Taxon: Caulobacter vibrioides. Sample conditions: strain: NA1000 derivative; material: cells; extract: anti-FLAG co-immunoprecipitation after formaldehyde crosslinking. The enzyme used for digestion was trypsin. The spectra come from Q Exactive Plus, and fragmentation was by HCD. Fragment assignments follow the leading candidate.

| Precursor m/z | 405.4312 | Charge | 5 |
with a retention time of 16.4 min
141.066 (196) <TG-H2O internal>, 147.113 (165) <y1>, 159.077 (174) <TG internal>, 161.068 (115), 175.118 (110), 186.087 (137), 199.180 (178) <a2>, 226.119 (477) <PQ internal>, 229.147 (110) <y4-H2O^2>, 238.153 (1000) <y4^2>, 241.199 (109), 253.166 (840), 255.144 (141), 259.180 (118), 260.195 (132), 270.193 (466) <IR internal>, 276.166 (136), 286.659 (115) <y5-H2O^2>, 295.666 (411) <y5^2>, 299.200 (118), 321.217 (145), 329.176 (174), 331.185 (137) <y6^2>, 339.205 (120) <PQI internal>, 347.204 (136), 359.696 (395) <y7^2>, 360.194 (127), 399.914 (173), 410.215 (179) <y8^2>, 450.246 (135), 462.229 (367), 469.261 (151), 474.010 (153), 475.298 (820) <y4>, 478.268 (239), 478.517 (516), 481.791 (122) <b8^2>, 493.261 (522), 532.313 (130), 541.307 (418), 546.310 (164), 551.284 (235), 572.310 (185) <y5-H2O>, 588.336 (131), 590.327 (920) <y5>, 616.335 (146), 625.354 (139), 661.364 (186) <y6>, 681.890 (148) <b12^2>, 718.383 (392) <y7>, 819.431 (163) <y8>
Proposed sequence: LIRPEKPQIETGADATRK
Match probability: 90%
Formula: C87H151N27O28 | Theoretical neutral mass: 2022.1222 Da | Error: -1.3 ppm | Cleavages seen: 7 of 17 | From protein: DNA-directed RNA polymerase subunit alpha (rpoA, B8H4F8) | Location: 9-26 | Taxon: Caulobacter vibrioides | Termini: one end was not made by the enzyme